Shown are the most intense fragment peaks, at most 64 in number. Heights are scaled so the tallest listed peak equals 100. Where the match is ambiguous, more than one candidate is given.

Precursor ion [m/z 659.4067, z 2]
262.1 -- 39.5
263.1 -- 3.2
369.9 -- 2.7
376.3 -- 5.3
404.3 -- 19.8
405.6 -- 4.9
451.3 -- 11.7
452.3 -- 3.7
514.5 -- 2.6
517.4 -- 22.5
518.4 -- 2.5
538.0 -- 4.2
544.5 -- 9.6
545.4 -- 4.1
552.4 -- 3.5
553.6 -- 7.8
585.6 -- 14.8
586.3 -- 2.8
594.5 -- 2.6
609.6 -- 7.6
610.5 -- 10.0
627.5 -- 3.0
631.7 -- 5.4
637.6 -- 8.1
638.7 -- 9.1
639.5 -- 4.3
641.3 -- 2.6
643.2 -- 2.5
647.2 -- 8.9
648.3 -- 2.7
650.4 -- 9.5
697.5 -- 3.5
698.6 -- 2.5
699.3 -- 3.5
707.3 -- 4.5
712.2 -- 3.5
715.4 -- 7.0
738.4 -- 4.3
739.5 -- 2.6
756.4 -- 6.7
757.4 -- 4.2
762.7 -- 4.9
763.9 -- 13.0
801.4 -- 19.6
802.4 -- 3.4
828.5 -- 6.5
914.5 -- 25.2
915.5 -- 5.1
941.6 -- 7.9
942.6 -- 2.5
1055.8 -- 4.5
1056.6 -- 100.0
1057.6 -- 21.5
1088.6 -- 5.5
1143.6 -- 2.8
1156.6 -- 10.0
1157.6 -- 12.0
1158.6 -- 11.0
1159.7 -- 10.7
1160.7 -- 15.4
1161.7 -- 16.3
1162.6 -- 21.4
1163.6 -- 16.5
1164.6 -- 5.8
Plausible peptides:
- [+304.2071]-VLPTLLDSR (0.99)
Modified residues: a TMTpro tag on the N-terminus
Molecular formula: C53[13C]7H105N13[15N]2O17
Calculated monoisotopic mass: 1316.7988 Da
Backbone bonds with an ion: 7 of 8
Organism: Homo sapiens
Residues whose order the peaks leave open: P3-T4
Identified fragments:
ion	m/z
y2	262.1
y7	801.4
y8	914.5
b1	404.3
b2	517.4
b4	715.4
b5	828.5
b6	941.6
b7	1056.6
b8	1143.6
b4-H2O	697.5
a1	376.3
parent-H2O^2	650.4
b2 13C	518.4
y7 13C	802.4
y8 13C	915.5
b6 13C	942.6
b7 13C	1057.6

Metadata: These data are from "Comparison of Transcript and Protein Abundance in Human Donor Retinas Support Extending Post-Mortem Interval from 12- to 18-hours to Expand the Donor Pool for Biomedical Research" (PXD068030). Material from Homo sapiens was analysed. Sample conditions: material: retina (macular punch inferior to fovea); mixed in multiplex: post-mortem interval 12 h and 18 h, 7 donors; fraction: high pH fraction 31% acetonitrile. enzyme=trypsin. Setup: Orbitrap Eclipse, CID. The fragment scans are low resolution (about ±0.5 m/z).